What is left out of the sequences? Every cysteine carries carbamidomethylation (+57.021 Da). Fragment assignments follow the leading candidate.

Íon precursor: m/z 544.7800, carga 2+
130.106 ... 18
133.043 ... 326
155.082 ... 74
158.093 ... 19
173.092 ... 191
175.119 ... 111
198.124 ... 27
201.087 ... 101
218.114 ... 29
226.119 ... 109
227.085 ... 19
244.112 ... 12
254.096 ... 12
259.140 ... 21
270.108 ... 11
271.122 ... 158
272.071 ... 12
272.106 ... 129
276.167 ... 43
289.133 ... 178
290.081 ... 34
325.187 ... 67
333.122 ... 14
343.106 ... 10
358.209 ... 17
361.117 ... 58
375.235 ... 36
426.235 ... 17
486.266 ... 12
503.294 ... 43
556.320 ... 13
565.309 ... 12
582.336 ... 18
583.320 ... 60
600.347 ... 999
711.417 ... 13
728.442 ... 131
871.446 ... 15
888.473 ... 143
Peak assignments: imm C(cam) (133.043), y1-NH3 (158.093), a2 (173.092), y1 (175.119), internal PQ-CO (198.124), b2 (201.087), internal PQ (226.119), y2-NH3 (259.140), internal EC-H2O (272.071), y2 (276.167), internal CK (289.133), internal EC (290.081), internal PQV (325.187), a3 (333.122), b3-H2O (343.106), y3-NH3 (358.209), b3 (361.117), y3 (375.235), internal PQVT (426.235), y4-NH3 (486.266), y4 (503.294), y5-H2O (582.336), y5-NH3 (583.320), y5 (600.347), y6-NH3 (711.417), y6 (728.442), y7-NH3 (871.446), y7 (888.473)
Leading candidate: AECKPQVTR
Assignment confidence: 99%
Also possible: none
Modifications: only the fixed ones | Elemental formula: C44H77N15O15S | Monoisotopic mass: 1087.5444 Da | Bond coverage: 7 of 8 | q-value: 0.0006 | From protein: Vitronectin (VTN, F6V881) | Residues: 56-64 | Taxon: Equus caballus | Termini: one end was not made by the enzyme | Residues the ladder does not order: A1-E2

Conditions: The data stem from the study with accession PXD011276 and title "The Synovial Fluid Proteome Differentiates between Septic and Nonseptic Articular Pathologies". Sample: Equus caballus. Proteolysis was carried out with trypsin. The peptides were measured on Q Exactive.